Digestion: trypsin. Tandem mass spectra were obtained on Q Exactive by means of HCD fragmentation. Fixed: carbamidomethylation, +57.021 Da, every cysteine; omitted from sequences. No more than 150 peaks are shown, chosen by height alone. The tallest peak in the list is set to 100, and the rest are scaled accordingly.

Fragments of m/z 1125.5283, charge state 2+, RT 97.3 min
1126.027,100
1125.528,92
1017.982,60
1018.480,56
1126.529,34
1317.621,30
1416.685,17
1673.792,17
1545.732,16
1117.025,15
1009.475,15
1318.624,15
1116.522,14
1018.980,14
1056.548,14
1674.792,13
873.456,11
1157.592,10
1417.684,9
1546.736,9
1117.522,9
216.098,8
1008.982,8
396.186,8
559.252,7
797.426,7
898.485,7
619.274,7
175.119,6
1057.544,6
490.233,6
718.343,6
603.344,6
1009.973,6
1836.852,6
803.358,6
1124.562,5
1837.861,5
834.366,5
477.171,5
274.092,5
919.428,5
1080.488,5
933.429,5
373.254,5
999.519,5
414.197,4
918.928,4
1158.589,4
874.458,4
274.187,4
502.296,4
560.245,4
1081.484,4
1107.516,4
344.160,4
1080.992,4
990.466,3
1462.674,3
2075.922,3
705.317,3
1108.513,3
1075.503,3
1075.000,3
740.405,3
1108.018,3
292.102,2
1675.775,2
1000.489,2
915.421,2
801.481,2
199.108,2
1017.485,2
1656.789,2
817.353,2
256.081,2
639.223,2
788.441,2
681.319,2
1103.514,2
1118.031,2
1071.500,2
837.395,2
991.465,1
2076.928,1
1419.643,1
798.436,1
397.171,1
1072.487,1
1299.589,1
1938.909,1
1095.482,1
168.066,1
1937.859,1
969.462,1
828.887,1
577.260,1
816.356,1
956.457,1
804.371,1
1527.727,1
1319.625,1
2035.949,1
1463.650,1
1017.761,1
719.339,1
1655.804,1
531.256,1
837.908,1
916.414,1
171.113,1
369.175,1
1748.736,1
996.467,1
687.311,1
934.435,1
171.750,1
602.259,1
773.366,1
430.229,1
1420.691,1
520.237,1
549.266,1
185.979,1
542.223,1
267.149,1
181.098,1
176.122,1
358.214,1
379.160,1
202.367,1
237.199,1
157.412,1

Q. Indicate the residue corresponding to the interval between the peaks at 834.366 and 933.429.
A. The gap is 99.063, which matches valine (V), residue mass 99.068.

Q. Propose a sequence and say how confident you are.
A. TNPTYQEVCTGTTGHTEVVR (very strong, 99%)

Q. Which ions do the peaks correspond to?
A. 1126.027 = precursor(2+) isotope; 1125.528 = precursor(2+); 1017.982 = y18(2+); 1018.480 = y18(2+) isotope; 1126.529 = precursor(2+) 2nd isotope; 1317.621 = y12; 1416.685 = y13; 1673.792 = y15; 1545.732 = y14; 1117.025 = precursor-18(2+) isotope; 1009.475 = y18-17(2+); 1318.624 = y12 isotope; 1116.522 = precursor-18(2+); 1018.980 = y18(2+) 2nd isotope; 1056.548 = y10; 1674.792 = y15 isotope; 1157.592 = y11; 1417.684 = y13 isotope; 1546.736 = y14 isotope; 1117.522 = precursor-18(2+) 2nd isotope; 216.098 = b2; 1008.982 = y18-18(2+); 396.186 = b4-18; 559.252 = b5-18; 797.426 = y7; 898.485 = y8; 619.274 = internal PTYQE; 175.119 = y1; 1057.544 = y10 isotope; 490.233 = internal PTYQ; 718.343 = internal PTYQEV; 603.344 = y5; 1009.973 = y18-17(2+) isotope; 1836.852 = y16; 1837.861 = y16 isotope; 834.366 = b7; 919.428 = y16(2+) isotope; 933.429 = b8; 373.254 = y3; 999.519 = y9; 414.197 = b4; 918.928 = y16(2+); 1158.589 = y11 isotope; 274.187 = y2; 502.296 = y4; 2075.922 = b19; 705.317 = b6; 1075.503 = y19(2+) isotope; 1075.000 = y19(2+); 740.405 = y6; 915.421 = b8-18; 199.108 = internal PT; 1118.031 = precursor-18(2+) 3rd isotope; 837.395 = y15(2+); 2076.928 = b19 isotope; 798.436 = y7 isotope; 397.171 = b4-17; 969.462 = y17(2+); 828.887 = y15-17(2+); 577.260 = b5; 816.356 = b7-18; 1527.727 = y14-18; 1319.625 = y12 2nd isotope; 171.113 = internal PT-28; 1748.736 = b16; 687.311 = b6-18; 934.435 = b8 isotope; 773.366 = y14(2+); 520.237 = internal YQEV; 549.266 = a5; 181.098 = internal PT-18; 176.122 = y1 isotope

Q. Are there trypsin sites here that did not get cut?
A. Missed cleavages: none.

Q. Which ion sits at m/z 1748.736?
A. Peak at m/z 1748.736, assigned b16: the first 16 residues (TNPTYQEVCTGTTGHT), charge 1+.

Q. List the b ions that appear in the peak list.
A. b2, b4, b5, b6, b7, b8, b16 and b19.